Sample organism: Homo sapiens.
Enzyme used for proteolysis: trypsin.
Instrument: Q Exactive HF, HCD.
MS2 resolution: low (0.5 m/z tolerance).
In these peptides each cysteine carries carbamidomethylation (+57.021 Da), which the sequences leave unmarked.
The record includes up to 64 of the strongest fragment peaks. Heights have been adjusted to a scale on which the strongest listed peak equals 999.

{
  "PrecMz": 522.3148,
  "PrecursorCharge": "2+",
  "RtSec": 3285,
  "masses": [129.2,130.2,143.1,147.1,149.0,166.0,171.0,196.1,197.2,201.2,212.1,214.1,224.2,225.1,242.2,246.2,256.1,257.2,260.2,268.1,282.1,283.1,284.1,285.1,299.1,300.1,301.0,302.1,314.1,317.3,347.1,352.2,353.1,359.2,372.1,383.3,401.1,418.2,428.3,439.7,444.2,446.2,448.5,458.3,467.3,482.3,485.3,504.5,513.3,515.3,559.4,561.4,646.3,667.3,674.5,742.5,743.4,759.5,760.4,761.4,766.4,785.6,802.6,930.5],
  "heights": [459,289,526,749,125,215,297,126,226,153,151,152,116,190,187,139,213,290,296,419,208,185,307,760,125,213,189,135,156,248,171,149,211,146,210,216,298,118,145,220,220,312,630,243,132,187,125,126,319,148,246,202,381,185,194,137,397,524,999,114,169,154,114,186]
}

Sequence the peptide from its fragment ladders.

The uncharged mass of the precursor at m/z 522.3148 (2+) is 1042.615 Da.

We read the y series from the C-terminus, starting from water plus a proton (19.018):
y1 147.1: +128.1 = K/Q
y2 260.2: +113.1 = L/I
y3 359.2: +99.0 = V
y4 446.2: +87.0 = S
y5 559.4: +113.2 = L/I
y7 759.5: +200.1 = possibly A + E, or L/I + S, or T + V
The whole peptide (MH+) lies 284.1 above the last y ion, matching possibly F + H, or H + M(+15.99), or K/Q + R

b ladder (N-terminus first), start = proton (1.007):
b2 285.1: +284.1 = possibly F + H, or H + M(+15.99), or K/Q + R
b3 372.1: +87.0 = S
b4 485.3: +113.2 = L/I

These singly charged ions give only part of the sequence: [284.1 Da]SLLSVL(K/Q). Read L as L or I.

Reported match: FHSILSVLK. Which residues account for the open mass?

Gap 284.1 -> FH (284.127)
Whole peptide: calculated 1042.618 Da, measured 1042.615.

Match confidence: 0.99
Identified fragments: 147.1 y1, 242.2 y2-18, 257.2 a2, 260.2 y2, 285.1 b2, 359.2 y3, 372.1 b3, 446.2 y4, 467.3 b4-18, 485.3 b4, 513.3 parent-18^2, 559.4 y5, 667.3 b6-18, 742.5 y7-17, 759.5 y7, 766.4 b7-18